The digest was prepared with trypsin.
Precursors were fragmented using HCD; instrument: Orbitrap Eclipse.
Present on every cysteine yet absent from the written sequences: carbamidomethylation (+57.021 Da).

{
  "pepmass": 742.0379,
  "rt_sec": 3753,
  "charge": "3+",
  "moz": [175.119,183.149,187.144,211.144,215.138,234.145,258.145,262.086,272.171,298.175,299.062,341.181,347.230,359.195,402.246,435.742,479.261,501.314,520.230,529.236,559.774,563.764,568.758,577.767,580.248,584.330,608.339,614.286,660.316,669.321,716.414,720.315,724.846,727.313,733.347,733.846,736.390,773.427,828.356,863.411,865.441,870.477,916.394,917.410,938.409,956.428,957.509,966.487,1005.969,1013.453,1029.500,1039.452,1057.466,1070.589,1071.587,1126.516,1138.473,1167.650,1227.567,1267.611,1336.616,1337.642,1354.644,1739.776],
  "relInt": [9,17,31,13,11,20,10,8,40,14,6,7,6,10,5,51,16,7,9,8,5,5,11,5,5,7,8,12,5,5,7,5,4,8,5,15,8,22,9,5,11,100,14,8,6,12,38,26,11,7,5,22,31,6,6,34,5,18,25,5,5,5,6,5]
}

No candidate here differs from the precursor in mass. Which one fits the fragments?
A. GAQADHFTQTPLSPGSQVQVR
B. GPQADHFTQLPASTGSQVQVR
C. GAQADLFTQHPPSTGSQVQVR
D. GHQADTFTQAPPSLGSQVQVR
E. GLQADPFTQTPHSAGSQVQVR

Select A (GAQADHFTQTPLSPGSQVQVR). b and y ions with a match: 21 for A, 6 for B, 5 for C, 11 for D and 5 for E.

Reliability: 99%
Interpreted peaks: 175.12 y_1, 402.25 y_3, 501.31 y_4, 716.41 y_6, 773.43 y_7, 870.48 y_8, 435.74 y_8^2+, 957.51 y_9, 479.26 y_9^2+, 1070.59 y_10, 1167.65 y_11, 584.33 y_11^2+, 580.25 b_6, 727.31 b_7, 828.36 b_8, 956.43 b_9, 1057.47 b_10, 529.24 b_10^2+, 577.77 b_11^2+, 1267.61 b_12, 1354.64 b_13, 938.41 b_9-18, 1039.45 b_10-18, 520.23 b_10-18^2+, 568.76 b_11-18^2+, 1336.62 b_13-18, 669.32 b_13-17^2+, 183.15 internal PL-28, 211.14 internal PL, 298.18 internal PLS, 1071.59 y_10 13C